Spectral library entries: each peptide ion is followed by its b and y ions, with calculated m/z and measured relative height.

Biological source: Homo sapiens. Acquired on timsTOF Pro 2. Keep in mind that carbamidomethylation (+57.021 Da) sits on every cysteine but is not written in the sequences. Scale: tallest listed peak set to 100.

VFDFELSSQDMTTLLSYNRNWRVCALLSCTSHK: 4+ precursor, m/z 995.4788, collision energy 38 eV
1124.533,13 "b19++"
1053.489,81 "b9+"
838.398,42 "b7+"
751.366,76 "b6+"
638.313,43 "y11++"
638.282,100 "b5+"
509.239,46 "b4+"
362.171,32 "b3+"

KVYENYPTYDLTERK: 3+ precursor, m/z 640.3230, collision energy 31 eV
1399.685,31 "y11+"
1273.573,39 "b10+"
1158.547,23 "b9+"
1122.579,80 "y9+"
1025.526,59 "y8+"
995.483,40 "b8+"
924.479,42 "y7+"
895.933,68 "y14++"
846.399,63 "y13++"
797.383,68 "b6+"
764.868,60 "y12++"
761.415,55 "y6+"
700.346,47 "y11++"
693.832,62 "b11++"
646.388,50 "y5+"
643.325,30 "y10++"
637.290,43 "b10++"
634.320,100 "b5+"
561.793,87 "y9++"
533.304,61 "y4+"
520.277,42 "b4+"
498.245,50 "b8++"
462.743,35 "y7++"
447.721,75 "b7++"
432.257,59 "y3+"
399.195,54 "b6++"
391.234,38 "b3+"
381.211,92 "y6++"
323.698,54 "y5++"
303.214,46 "y2+"
267.156,58 "y4++"

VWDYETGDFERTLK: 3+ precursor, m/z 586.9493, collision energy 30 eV
1358.659,6 "y11+"
1195.595,19 "y10+"
1113.452,15 "b9+"
1066.553,42 "y9+"
965.505,12 "y8+"
908.484,6 "y7+"
830.386,36 "y13++"
793.457,2 "y6+"
737.346,100 "y12++"
693.288,20 "b5+"
679.833,41 "y11++"
646.388,15 "y5+"
598.301,31 "y10++"
564.245,22 "b4+"
533.780,31 "y9++"
517.346,32 "y4+"
401.182,30 "b3+"
286.155,25 "b2+"

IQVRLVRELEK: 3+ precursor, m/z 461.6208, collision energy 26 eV
1107.700,6 "b9+"
1042.637,3 "y8+"
886.536,11 "y7+"
865.573,5 "b7+"
773.452,7 "y6+"
709.472,7 "b6+"
674.383,5 "y5+"
635.385,64 "y10++"
618.875,100 "b10++"
610.404,5 "b5+"
571.356,48 "y9++"
554.353,14 "b9++"
521.822,10 "y8++"
518.282,11 "y4+"
497.811,43 "b8++"
497.319,13 "b4+"
433.290,11 "b7++"
389.239,13 "y3+"
337.695,10 "y5++"
276.155,6 "y2+"
249.163,8 "b4++"
242.150,9 "b2+"

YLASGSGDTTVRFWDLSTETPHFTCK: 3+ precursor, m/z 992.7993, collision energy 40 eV
1415.642,62 "b25++"
1350.622,67 "y24++"
1271.587,22 "y22++"
1243.076,86 "y21++"
1120.509,37 "y9+"
1094.513,53 "b20++"
1012.488,86 "y16++"
890.419,46 "y7+"
885.428,77 "b16++"
789.371,100 "y6+"
435.224,77 "b4+"
408.191,54 "y3+"